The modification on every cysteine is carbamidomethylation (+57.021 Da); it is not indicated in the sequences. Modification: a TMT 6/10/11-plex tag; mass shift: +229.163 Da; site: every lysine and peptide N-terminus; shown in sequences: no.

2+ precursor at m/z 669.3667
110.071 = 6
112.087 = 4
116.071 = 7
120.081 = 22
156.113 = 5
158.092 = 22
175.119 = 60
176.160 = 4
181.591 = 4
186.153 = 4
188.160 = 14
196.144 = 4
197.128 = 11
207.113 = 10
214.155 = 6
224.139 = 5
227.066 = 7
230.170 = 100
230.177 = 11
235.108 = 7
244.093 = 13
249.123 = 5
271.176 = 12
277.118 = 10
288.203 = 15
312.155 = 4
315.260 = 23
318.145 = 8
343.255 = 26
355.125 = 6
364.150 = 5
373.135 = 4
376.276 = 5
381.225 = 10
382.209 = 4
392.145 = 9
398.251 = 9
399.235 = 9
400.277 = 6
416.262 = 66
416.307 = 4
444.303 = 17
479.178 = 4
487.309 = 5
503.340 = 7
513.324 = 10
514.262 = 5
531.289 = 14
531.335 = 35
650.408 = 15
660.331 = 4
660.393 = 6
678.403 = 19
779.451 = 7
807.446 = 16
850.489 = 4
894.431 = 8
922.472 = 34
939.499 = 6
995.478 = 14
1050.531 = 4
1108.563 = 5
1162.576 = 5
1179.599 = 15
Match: LTSFEDQLR
Confidence in the match: 0.99
Competing matches: -
Modified residues: only the fixed ones
Elemental formula: C56[13C]4H97N14[15N]O19
Theoretical neutral mass: 1336.7190 Da
Error: -0.1 ppm
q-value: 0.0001
Annotated peaks:
112.087  imm R-NH3
120.081  imm F
158.092  y1-NH3
175.119  y1
207.113  int(SF-CO)
230.170  tag ion
235.108  int(SF)
244.093  int(DQ)
249.123  int(FE-CO)
271.176  y2-NH3
277.118  int(FE)
288.203  y2
315.260  a1
343.255  b1
355.125  int(EDQ-H2O)
364.150  int(SFE)
373.135  int(EDQ)
392.145  int(FED)
398.251  y3-H2O
399.235  y3-NH3
416.262  y3
416.307  a2
444.303  b2
479.178  int(SFED)
503.340  a3
513.324  b3-H2O
514.262  y4-NH3
531.289  y4
531.335  b3
650.408  a4
660.331  y5
660.393  b4-H2O
678.403  b4
779.451  a5
807.446  b5
894.431  y7
922.472  b6
995.478  y8
1050.531  b7

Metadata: Source species: Sus scrofa domesticus. Recorded for this sample: material: lung tissue; tmt mix: control and hydrogen sulfide inhalation lung samples; fraction: fraction 4. The enzyme used for digestion was trypsin. Instrument: Orbitrap Fusion Lumos (fragmentation by HCD).